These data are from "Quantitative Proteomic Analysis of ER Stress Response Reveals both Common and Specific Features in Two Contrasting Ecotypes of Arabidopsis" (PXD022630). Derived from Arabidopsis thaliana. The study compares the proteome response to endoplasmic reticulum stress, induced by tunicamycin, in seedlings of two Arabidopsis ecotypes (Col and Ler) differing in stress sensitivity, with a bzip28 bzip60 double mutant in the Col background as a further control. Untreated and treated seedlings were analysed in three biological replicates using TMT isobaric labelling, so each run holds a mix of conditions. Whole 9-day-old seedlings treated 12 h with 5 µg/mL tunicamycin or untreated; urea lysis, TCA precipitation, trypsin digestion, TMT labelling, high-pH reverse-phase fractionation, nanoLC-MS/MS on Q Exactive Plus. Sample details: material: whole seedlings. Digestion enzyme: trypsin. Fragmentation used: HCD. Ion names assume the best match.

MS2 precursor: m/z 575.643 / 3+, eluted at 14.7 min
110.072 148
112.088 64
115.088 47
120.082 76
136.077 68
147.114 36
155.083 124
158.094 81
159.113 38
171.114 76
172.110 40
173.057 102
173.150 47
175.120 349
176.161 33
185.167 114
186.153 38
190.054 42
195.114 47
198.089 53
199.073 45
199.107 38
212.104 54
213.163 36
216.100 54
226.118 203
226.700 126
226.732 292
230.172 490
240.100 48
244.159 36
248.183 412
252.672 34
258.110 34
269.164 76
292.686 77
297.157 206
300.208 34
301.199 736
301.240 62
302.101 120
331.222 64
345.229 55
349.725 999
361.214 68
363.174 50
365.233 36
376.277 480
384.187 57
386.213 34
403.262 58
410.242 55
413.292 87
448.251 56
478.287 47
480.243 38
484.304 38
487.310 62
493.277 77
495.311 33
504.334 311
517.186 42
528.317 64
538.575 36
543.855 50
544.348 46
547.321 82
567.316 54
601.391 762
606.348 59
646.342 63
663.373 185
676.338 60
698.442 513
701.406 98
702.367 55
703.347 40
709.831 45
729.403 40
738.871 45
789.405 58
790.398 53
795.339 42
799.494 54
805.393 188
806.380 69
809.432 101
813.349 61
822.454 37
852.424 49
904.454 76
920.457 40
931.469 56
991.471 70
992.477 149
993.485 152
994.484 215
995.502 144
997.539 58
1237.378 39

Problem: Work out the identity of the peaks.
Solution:
  376.277 y1 +K[TMT6plex]
  504.334 y2 +Q
  252.672 y2 2+
  601.391 y3 +P
  301.199 y3 2+
  698.442 y4 +P
  349.725 y4 2+
  799.494 y5 +T
  173.057 b2 +DG
  302.101 b3 +E
  517.186 b5 +QS
  813.349 b9
  487.310 y2-NH3
  244.159 y2-NH3 2+
  292.686 y3-NH3 2+
  795.339 b9-H2O
  226.118 int. PGA
  297.157 int. PGAA
  410.242 int. PGAAL
  230.172 tag ion

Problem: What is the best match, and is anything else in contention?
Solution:
- DGEQSPGAALTPPQK[TMT6plex] (secure, 99%)

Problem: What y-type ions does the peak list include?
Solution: y1, y2, y3, y4 and y5.

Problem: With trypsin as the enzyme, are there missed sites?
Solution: Zero missed sites.